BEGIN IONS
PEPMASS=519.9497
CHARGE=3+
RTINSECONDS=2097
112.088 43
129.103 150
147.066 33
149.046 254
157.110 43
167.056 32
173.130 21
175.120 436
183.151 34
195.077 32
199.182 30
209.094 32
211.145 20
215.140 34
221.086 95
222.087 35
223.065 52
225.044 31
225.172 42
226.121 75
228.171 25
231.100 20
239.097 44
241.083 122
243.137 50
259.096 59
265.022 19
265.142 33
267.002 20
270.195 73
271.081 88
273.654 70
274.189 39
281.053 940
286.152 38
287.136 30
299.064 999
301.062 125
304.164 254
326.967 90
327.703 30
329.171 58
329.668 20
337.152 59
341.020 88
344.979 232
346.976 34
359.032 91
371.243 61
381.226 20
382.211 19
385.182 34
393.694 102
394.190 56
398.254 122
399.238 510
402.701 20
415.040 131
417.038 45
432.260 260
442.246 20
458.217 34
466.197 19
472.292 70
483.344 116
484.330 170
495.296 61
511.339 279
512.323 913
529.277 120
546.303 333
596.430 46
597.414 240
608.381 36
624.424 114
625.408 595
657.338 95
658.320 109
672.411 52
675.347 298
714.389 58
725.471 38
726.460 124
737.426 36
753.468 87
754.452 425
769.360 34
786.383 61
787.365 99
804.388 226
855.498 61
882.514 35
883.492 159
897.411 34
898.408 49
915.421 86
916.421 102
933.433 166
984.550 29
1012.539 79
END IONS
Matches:
* RLQ[Deamidated]LLEEENKER (99%)
Precursor mass error: +7.3 ppm
Bond coverage: 10 of 11
From protein: Mitochondrial fission factor (MFF, Q9GZY8)
Taxon: Homo sapiens
Neutral mass: 1556.827 Da
Residues whose order the peaks leave open: R1-L2
Assignments: [(512.323, "b4"), (625.408, "b5"), (399.238, "b3"), (175.120, "y1"), (754.452, "b6"), (546.303, "y4"), (675.347, "y5"), (432.260, "y3"), (304.164, "y2"), (597.414, "a5"), (804.388, "y6"), (484.330, "a4"), (933.433, "y7"), (883.492, "b7"), (726.460, "a6"), (241.083, "EE-H2O internal"), (529.277, "y4-NH3"), (658.320, "y5-NH3"), (393.694, "y6-H2O++"), (787.365, "y6-NH3"), (657.338, "y5-H2O"), (915.421, "y7-H2O"), (1012.539, "b8"), (270.195, "b2"), (273.654, "y4++"), (855.498, "a7"), (371.243, "a3"), (495.296, "b4-NH3"), (786.383, "y6-H2O"), (259.096, "EE internal"), (329.171, "y5-H2O++"), (243.137, "LQ[Deamidated] internal"), (112.088, "R-NH3 immonium"), (157.110, "y1-H2O"), (286.152, "y2-H2O"), (737.426, "b6-NH3"), (608.381, "b5-NH3"), (215.140, "LQ[Deamidated]-CO internal"), (458.217, "y7-H2O++"), (265.142, "y4-NH3++"), (287.136, "y2-NH3"), (381.226, "b3-H2O"), (231.100, "EE-CO internal"), (402.701, "y6++"), (382.211, "b3-NH3")]

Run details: Sample from Homo sapiens. Digestion was done with trypsin. Spectra were acquired by HCD fragmentation.